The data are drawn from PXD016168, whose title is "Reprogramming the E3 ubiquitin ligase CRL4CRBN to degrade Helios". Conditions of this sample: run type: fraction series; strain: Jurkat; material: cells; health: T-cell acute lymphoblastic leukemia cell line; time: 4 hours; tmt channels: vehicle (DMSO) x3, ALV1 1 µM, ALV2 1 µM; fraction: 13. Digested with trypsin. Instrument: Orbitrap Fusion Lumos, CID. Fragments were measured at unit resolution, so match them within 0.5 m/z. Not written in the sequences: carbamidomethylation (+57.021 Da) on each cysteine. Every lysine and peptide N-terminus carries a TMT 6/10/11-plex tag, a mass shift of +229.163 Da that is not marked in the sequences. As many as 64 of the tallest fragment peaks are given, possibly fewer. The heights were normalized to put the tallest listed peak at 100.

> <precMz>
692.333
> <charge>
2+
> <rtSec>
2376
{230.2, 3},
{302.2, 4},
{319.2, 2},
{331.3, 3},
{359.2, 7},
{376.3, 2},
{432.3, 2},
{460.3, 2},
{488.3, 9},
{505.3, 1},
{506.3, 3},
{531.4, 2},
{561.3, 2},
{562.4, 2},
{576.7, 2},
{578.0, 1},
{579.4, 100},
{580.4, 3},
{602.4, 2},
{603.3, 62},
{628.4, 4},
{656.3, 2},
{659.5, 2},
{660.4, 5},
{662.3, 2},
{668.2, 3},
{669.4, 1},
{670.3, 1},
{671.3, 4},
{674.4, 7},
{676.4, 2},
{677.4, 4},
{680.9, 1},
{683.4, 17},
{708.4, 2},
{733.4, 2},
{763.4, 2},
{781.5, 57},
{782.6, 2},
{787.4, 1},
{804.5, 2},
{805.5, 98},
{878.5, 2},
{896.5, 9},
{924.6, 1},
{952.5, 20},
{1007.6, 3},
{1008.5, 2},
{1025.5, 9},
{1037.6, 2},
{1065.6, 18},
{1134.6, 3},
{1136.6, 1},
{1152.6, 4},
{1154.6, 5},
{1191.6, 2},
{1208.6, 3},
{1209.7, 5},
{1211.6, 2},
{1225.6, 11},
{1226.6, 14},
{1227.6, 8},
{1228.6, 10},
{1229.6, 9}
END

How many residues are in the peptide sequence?
10 amino acid residues.

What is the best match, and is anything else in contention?
EEDSDFISGR [99%]

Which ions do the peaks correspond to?
y5: 579.4
b5: 805.5
b3: 603.3
y7: 781.5
b6: 952.5
b7: 1065.6
precursor-H2O++: 683.4
y8: 896.5
y9: 1025.5
b2: 488.3
b1: 359.2
b9: 1209.7
b8: 1152.6
y6-NH3: 677.4
y3-NH3: 302.2
a1: 331.3
y5 13C: 580.4
y9-H2O: 1007.6
b8-H2O: 1134.6
a2: 460.3
y3: 319.2
y5-NH3: 562.4
y4: 432.3
y7 13C: 782.6
b5-H2O: 787.4